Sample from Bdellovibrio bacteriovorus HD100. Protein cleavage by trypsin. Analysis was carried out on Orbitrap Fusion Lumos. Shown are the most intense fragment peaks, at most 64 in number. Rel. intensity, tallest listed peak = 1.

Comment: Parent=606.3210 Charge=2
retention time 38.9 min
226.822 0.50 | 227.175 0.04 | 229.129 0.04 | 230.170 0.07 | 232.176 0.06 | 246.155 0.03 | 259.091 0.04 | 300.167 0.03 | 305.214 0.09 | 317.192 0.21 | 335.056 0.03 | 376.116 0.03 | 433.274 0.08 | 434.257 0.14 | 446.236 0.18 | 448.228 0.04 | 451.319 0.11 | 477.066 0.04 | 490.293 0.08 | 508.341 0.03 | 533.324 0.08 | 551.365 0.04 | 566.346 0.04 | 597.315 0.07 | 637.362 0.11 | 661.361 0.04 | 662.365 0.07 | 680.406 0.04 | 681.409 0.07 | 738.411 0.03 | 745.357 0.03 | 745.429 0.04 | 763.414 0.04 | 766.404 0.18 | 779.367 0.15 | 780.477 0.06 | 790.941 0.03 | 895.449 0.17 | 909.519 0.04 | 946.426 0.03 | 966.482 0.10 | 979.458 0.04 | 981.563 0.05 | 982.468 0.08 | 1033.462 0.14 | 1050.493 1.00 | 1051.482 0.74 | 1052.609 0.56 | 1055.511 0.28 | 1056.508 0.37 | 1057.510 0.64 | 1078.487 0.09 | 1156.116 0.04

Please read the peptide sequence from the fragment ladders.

In neutral form, the 2+ precursor at m/z 606.3210 has a mass of 1210.627 Da.

y ladder, starting at 19.018 for water plus a proton, read from the C-terminus:
y2 246.155: +227.137 = a gap (could be A + R, or L/I + N, or Q + V, in either order)
y3 317.192: +71.037 = A
y4 446.236: +129.044 = E
y ion 779.367: +333.131 = a gap (could be F + W, or M(+15.99) + W, in either order)
Spacing between the final y ion and MH+: 432.27 = Q with the terminal +304.21

b ladder, starting at 1.007 for a proton, read from the N-terminus:
b1 433.274: +432.267 = Q with the terminal +304.21
b2 490.293: +57.019 = G
b3 637.362: +147.069 = F
b4 766.404: +129.042 = E
b5 895.449: +129.045 = E
b6 966.482: +71.033 = A
Between the last b ion and the whole peptide (MH+ - H2O): 227.14 = a gap (could be A + R, or L/I + N, or Q + V, in either order)

Reading, N- to C-terminus: (+304.21)-QGFEEA(227.137 Da) (unresolved stretches are given as masses).

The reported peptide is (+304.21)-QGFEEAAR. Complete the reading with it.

AR accounts for the 227.137 gap (calc. 227.138).
Peptide mass: 1210.627 Da (calculated).

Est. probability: 99%
Peaks accounted for: 246.155 is y2 +AR; 317.192 is y3 +A; 446.236 is y4 +E; 779.367 is y7 +GFE; 433.274 is b1 +(+304.21)-Q; 490.293 is b2 +G; 637.362 is b3 +F; 766.404 is b4 +E; 895.449 is b5 +E; 966.482 is b6 +A; 229.129 is y2-NH3; 300.167 is y3-NH3; 738.411 is a4; 597.315 is p-H2O++; 305.214 is tag ion